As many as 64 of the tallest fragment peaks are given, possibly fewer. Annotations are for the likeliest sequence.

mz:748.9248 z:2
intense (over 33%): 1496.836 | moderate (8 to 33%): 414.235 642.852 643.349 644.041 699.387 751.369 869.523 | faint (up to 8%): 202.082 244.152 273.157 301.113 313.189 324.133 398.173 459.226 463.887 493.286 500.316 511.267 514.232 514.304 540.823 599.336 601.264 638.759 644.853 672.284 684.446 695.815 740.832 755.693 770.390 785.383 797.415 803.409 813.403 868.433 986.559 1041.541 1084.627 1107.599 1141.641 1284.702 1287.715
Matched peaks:
202.08	internal-SGG
301.11	internal-DAN
313.19	internal-ALQ
414.24	b5
500.32	y4
599.34	y12 2+
642.85	y13 2+
684.45	y6
699.39	y14 2+
813.40	b9
869.52	y8
1107.60	b12-H2O
1284.70	y13
Best candidate: VLSGGVDANALQKPK (0.99)
PTMs: none
Calculated monoisotopic mass: 1495.8358 Da
Precursor error: -0.5 ppm
Bonds covered: 7 of 14
Protein match: Transcription termination factor Rho (rho, A0A1M5IP70)
Position in protein: 468-482
Species: Flavobacterium johnsoniae
Order taken from the database: V6-D7, A8-N9, A10-L11, Q12-K15

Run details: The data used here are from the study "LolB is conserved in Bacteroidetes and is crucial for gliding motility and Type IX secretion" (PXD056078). Sample from Flavobacterium johnsoniae. The peptides result from digestion with trypsin. MS used: timsTOF Pro.